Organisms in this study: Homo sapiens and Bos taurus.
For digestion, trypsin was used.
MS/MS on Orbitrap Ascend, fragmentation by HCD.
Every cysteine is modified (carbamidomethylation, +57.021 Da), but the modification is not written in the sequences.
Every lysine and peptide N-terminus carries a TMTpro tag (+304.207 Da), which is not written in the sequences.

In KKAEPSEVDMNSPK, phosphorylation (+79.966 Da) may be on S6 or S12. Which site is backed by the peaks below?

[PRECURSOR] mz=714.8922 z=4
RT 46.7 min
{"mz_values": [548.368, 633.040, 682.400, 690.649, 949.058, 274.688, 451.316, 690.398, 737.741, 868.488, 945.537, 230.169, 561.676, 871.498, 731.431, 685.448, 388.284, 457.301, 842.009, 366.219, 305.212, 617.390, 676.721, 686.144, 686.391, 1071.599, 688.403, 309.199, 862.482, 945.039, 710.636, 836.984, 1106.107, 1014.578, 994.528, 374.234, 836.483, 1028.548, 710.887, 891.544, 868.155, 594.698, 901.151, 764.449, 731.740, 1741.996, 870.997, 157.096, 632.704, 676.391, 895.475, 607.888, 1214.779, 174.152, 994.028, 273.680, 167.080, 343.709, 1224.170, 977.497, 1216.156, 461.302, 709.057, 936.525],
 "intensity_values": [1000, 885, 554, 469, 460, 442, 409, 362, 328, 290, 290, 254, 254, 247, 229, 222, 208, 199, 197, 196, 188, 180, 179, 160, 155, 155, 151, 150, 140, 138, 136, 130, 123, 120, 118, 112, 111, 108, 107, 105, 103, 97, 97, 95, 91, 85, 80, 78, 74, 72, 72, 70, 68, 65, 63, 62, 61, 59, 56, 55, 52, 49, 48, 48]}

The answer is S12, corresponding to KKAEPSEVDMNS(+79.97)PK. S12 accounts for b7(3+) at 561.676, b9(3+) at 633.040 and b9(2+) at 949.058, which S6 cannot do.

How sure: confident, 99%
Assignments: 274.688 is y2(2+) | 305.212 is whole tag | 309.199 is y3-H3PO4(2+) | 366.219 is y4-H3PO4(2+) | 451.316 is y1 | 457.301 is b4(3+) | 548.368 is y2 | 561.676 is b7(3+) | 594.698 is b8(3+) | 617.390 is y3-H3PO4 | 633.040 is b9(3+) | 676.721 is b10(3+) | 685.448 is b4(2+) | 690.398 is p-H3PO4(4+) | 690.649 is p-H3PO4(4+) M+1 | 710.636 is p-NH3(4+) | 710.887 is p-NH3(4+) M+1 | 731.431 is y4-H3PO4 | 842.009 is b7(2+) | 891.544 is b8(2+) | 949.058 is b9(2+) | 977.497 is y6-H3PO4 | 1014.578 is b10(2+) | 1071.599 is b11(2+) | 1106.107 is b12-H3PO4(2+)